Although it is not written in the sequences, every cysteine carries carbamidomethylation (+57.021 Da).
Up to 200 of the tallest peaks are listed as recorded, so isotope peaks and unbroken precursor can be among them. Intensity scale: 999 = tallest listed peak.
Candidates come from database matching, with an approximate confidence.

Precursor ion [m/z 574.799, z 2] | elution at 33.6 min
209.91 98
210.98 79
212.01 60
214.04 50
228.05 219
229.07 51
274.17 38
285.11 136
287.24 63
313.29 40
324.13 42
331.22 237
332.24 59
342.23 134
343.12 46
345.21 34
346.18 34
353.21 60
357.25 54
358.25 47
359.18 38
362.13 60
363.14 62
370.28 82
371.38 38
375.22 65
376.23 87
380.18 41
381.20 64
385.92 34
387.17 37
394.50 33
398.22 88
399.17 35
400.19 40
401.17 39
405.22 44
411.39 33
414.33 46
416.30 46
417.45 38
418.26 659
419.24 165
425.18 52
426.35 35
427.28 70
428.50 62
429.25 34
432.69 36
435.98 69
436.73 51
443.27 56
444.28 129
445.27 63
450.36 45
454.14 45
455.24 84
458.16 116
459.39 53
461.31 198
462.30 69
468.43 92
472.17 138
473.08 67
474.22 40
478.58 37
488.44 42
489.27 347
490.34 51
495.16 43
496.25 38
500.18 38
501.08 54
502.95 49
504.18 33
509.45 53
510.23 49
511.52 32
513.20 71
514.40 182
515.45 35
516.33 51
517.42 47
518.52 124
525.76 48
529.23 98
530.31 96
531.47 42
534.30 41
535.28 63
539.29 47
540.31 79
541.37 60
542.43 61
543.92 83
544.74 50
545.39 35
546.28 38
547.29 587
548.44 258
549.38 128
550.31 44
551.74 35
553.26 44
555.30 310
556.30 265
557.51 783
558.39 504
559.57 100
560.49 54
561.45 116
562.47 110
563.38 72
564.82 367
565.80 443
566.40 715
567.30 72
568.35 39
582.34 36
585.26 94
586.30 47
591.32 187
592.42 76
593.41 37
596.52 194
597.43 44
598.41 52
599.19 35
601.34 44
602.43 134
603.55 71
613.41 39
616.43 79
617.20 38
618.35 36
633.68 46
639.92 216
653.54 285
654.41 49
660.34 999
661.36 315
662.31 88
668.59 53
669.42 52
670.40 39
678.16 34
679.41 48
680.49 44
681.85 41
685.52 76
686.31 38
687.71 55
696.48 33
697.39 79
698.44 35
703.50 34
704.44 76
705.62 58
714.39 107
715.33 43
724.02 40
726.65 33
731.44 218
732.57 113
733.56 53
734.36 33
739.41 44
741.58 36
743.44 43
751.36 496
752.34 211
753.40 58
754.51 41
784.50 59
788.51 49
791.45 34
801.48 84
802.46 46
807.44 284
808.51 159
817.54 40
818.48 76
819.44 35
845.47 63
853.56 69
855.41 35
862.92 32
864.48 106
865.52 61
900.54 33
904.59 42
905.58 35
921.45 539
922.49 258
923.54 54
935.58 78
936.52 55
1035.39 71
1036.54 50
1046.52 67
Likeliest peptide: LNNFIESPSK
Posterior probability: 99%
PTMs: none; Chemical formula: C51H81N13O17; Intensity explained: 35%; Cleavages seen: 7 of 9; Cleavage: one end was not made by the enzyme; Order taken from the database: P8-K10
Matched peaks:
228.05 → b2
331.22 → y3
342.23 → b3
418.26 → y4
419.24 → y4 iso1
461.31 → a4 or y8²⁺
472.17 → b4-NH3
489.27 → b4
490.34 → b4 iso1
518.52 → y9²⁺
529.23 → y5-H2O
547.29 → y5
548.44 → y5 iso1
565.80 → precursor-H2O²⁺
585.26 → b5-NH3
586.30 → b5-NH3 iso1
602.43 → b5
660.34 → y6
661.36 → y6 iso1
714.39 → b6-NH3
715.33 → b6-NH3 iso1
731.44 → b6
732.57 → b6 iso1
801.48 → b7-NH3
802.46 → b7-NH3 iso1
807.44 → y7
808.51 → y7 iso1
818.48 → b7
819.44 → b7 iso1
921.45 → y8
922.49 → y8 iso1

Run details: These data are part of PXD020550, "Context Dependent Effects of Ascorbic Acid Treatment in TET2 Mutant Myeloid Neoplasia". The sample was taken from Homo sapiens. The digestion used trypsin. MS2 spectra: CID, acquired on LTQ Orbitrap Elite. Fragment masses are of low resolution, good to about 0.5 m/z.